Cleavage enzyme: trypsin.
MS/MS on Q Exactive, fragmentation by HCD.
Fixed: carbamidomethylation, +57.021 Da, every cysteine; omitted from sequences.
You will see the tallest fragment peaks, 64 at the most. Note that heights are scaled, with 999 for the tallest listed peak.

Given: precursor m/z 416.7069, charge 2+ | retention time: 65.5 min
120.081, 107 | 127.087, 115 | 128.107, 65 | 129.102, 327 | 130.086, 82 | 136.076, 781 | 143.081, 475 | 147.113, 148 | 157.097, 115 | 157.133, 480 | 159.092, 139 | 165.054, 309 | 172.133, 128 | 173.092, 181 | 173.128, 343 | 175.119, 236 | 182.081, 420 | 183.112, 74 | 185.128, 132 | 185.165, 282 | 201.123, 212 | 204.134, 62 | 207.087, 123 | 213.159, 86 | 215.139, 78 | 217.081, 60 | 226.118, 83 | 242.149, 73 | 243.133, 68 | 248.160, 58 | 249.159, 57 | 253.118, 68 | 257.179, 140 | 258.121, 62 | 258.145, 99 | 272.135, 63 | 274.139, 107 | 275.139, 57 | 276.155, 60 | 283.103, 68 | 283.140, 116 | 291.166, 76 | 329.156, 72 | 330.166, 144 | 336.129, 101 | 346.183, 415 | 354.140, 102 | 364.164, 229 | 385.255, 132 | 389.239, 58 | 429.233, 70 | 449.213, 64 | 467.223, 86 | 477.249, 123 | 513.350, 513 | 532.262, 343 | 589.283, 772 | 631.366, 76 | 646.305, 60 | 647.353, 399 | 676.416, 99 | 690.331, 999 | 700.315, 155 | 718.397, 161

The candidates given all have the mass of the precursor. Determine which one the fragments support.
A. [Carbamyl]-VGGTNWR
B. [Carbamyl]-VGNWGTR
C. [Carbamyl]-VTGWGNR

Choice C, [Carbamyl]-VTGWGNR. Series b and y, matched ions: 3 for A, 3 for B and 6 for C.

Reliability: 90%
Fragment ions: b1 143.081, imm. W 159.092, y1 175.119, b2-H2O 226.118, y4-NH3 2+ 258.121, y2-NH3 272.135, b3-H2O 283.140, y3-NH3 329.156, y3 346.183, y4 532.262, y5 589.283, y6 690.331